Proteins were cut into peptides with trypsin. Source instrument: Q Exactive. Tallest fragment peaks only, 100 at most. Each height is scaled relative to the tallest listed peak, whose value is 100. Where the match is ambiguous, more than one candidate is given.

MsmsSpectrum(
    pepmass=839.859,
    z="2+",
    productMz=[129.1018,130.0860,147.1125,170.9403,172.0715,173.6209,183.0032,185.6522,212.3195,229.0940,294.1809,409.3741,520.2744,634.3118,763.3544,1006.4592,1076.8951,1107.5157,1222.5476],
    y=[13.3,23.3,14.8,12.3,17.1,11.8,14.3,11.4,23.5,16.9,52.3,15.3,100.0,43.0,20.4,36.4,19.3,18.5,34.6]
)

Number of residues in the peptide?
15 amino acid residues.

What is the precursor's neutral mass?
1677.703 Da, obtained as 2 × (m/z − 1.00728).

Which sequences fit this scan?
NGGNNDTGWENPEFK - 99%

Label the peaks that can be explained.
147.1125 y1, 294.1809 y2, 520.2744 y4, 634.3118 y5, 763.3544 y6, 1006.4592 y8, 1107.5157 y9, 1222.5476 y10, 172.0715 b2, 229.0940 b3, 129.1018 y1-H2O, 130.0860 y1-NH3

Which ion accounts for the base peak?
Identity of m/z 520.2744: y4 - the last 4 residues (PEFK), charge 1+.

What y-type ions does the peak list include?
y1, y2, y4, y5, y6, y8, y9 and y10.